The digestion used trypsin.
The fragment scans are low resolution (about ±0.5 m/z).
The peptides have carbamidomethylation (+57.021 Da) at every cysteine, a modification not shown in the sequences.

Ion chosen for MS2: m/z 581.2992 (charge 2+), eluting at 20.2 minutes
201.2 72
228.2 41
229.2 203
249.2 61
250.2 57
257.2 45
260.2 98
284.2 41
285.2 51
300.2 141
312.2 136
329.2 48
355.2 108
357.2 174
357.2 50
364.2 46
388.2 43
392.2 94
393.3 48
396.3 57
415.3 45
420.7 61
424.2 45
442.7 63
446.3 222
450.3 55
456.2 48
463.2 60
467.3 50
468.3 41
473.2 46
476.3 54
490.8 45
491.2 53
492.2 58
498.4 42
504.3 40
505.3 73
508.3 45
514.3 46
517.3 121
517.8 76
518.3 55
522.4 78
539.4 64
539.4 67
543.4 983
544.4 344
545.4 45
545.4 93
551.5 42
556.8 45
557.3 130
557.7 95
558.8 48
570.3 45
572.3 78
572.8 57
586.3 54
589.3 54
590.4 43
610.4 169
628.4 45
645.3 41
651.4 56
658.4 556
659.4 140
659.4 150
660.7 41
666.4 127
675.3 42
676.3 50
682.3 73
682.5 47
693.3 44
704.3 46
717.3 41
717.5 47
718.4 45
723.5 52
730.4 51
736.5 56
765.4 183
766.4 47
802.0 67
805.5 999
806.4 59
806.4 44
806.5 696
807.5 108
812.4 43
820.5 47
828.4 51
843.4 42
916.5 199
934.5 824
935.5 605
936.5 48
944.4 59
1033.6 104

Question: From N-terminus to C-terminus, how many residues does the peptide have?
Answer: Number of residues: 10.

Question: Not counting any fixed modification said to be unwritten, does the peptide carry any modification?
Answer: No, none to report.

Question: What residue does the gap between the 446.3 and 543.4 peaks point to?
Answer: The peaks are 97.1 apart, matching proline (P) with residue mass 97.1.

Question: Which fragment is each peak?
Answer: 805.5 [y6] | 543.4 [y4] | 934.5 [y7] | 935.5 [y7 isotope] | 658.4 [y5] | 544.4 [y4 isotope] | 446.3 [y3] | 916.5 [y7-H2O] | 357.2 [b4] | 659.4 [y5 isotope] | 517.3 [y8++] | 1033.6 [y8] | 260.2 [y2] | 806.4 [y6 isotope] | 329.2 [a4] | 228.2 [b3] | 504.3 [b5]

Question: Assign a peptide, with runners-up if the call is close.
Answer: GAVEFDPWLK (confident)